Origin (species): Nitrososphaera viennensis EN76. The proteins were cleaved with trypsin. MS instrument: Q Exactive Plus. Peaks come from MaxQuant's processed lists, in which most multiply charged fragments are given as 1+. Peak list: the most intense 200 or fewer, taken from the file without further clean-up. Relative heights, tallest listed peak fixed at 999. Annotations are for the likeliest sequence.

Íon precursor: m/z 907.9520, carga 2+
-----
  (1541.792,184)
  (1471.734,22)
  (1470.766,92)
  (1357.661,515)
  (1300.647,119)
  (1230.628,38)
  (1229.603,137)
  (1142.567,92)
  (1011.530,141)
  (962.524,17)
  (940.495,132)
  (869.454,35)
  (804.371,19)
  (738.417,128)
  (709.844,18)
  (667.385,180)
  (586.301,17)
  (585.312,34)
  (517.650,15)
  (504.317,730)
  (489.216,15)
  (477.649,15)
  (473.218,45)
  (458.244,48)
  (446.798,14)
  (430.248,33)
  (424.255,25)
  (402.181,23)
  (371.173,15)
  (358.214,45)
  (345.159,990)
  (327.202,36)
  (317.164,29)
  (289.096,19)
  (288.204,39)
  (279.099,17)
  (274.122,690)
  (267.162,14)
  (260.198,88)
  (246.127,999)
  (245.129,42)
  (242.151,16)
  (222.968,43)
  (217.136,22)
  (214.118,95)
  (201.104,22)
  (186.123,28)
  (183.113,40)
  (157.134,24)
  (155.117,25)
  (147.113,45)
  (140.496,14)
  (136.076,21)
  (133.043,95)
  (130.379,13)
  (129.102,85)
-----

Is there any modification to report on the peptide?
Yep: carbamidomethylation on C1.

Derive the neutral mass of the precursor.
By the relation M = (m/z − 1.00728) × 2, M is 1813.889 Da.

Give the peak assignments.
y1 +K 147.11
y2 +L 260.20
y4 +PF 504.32
y5 +Y 667.39
y6 +A 738.42
y7 +M 869.45
y8 +A 940.50
y9 +A 1011.53
y10 +M 1142.57
y11 +S 1229.60
y12 +A 1300.65
y13 +G 1357.66
y14 +L 1470.77
y15 +A 1541.79
b2 +C[Carbamidomethyl]I 274.12
b3 +A 345.16
b4 +L 458.24
b6 +GA 586.30
b8 +SM 804.37
y1-H2O 129.10
a1 133.04
a2 246.13
a3 317.16
a4 430.25
internal PF-CO 217.14
internal ALG 242.15
internal PF 245.13
internal PFL 358.21
Y immonium 136.08

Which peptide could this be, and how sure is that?
C[Carbamidomethyl]IALGASMAAMAYPFLK, very high, 99%

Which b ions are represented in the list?
b2, b3, b4, b6 and b8.

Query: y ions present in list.
y1, y2, y4, y5, y6, y7, y8, y9, y10, y11, y12, y13, y14 and y15.